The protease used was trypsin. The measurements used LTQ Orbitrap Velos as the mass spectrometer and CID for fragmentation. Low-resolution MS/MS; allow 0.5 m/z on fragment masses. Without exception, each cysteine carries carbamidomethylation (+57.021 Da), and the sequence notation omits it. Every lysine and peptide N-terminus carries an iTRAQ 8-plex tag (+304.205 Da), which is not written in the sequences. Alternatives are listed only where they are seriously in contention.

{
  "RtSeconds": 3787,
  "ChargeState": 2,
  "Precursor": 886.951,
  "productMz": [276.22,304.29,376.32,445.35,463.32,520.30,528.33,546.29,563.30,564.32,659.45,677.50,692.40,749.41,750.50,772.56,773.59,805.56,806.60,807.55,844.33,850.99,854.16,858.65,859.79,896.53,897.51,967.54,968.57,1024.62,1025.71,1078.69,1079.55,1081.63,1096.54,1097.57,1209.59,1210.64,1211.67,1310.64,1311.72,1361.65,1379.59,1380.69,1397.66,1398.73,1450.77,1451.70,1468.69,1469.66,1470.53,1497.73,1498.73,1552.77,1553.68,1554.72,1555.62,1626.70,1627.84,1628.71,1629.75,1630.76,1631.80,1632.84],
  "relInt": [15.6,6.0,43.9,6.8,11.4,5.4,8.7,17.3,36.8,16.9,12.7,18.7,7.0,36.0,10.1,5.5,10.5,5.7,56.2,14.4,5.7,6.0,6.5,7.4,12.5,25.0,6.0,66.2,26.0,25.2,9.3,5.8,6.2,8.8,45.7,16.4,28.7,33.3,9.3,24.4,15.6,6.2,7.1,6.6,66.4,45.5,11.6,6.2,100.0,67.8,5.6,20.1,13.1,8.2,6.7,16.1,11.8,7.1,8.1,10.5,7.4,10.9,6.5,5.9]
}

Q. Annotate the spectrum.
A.
- y2+, 276.22
- b1+, 376.32
- b2-H2O+, 445.35
- b2+, 463.32
- y5-NH3+ or b3-H2O+, 546.29
- y5+, 563.30
- b4-H2O+, 659.45
- b4+, 677.50
- y6+, 692.40
- y7+, 749.41
- y7+ isotope, 750.50
- b5+, 806.60
- b5+ isotope, 807.55
- y8+, 896.53
- y8+ isotope, 897.51
- y9+, 967.54
- y9+ isotope, 968.57
- b7+, 1024.62
- b7+ isotope, 1025.71
- y10-NH3+, 1079.55
- b8+, 1081.63
- y10+, 1096.54
- y10+ isotope, 1097.57
- y11+, 1209.59
- b9+, 1210.64
- b9+ isotope, 1211.67
- y12+, 1310.64
- y12+ isotope, 1311.72
- y13-H2O+, 1379.59
- y13+, 1397.66
- y13+ isotope, 1398.73
- b12+, 1497.73
- b12+ isotope, 1498.73

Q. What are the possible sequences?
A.
* ASTLEAFGESAETR (confident)

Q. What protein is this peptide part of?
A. Tubulin-specific chaperone D (Tbcd, A0A8I5ZJB6, Rattus norvegicus), residues 24 to 37 (shared; other genes: 1).

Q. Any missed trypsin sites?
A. Zero missed sites.